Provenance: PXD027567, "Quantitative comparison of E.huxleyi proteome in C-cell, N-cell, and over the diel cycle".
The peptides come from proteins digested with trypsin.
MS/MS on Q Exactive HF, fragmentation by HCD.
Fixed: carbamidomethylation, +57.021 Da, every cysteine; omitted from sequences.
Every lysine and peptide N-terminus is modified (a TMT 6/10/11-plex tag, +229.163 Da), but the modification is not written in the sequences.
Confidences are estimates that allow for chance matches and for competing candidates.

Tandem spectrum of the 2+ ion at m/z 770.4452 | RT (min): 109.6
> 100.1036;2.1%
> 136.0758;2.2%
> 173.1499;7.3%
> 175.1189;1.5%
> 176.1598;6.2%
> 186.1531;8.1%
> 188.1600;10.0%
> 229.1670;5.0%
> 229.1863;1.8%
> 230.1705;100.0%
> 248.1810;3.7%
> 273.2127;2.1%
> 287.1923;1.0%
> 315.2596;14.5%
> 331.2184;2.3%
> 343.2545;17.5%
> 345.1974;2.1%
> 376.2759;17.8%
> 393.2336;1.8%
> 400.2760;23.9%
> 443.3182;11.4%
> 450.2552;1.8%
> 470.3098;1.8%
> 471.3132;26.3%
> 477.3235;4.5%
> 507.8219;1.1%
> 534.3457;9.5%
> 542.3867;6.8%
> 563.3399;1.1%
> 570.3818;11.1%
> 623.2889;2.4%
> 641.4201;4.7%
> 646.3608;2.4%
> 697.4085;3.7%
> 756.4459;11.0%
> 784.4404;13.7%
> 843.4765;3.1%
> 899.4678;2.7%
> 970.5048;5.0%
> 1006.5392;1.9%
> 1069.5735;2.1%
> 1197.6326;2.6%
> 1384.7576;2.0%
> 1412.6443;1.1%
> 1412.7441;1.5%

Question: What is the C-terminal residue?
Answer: Lysine (K)

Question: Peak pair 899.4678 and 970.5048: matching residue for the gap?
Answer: Here the gap is 71.0370, a match for alanine (A) with its residue mass of 71.0371.

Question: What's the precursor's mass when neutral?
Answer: By the relation M = (m/z − 1.00728) × 2, M is 1538.876 Da.

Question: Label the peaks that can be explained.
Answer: y1 +K at 376.28, y2 +T at 477.32, y3 +G at 534.35, y4 +Y at 697.41, y5 +S at 784.44, y6 +D at 899.47, y7 +A at 970.50, y8 +V at 1069.57, y10 +GA at 1197.63, b1 +L at 343.25, b2 +G at 400.28, b3 +A at 471.31, b4 +V at 570.38, b5 +A at 641.42, b6 +D at 756.45, b7 +S at 843.48, b8 +Y at 1006.54, a1 at 315.26, a3 at 443.32, a4 at 542.39, immonium Y at 136.08, intact tag at 230.17

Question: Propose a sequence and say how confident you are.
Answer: LGAVADSYGTK
How sure: 99%

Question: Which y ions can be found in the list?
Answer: y1, y2, y3, y4, y5, y6, y7, y8 and y10.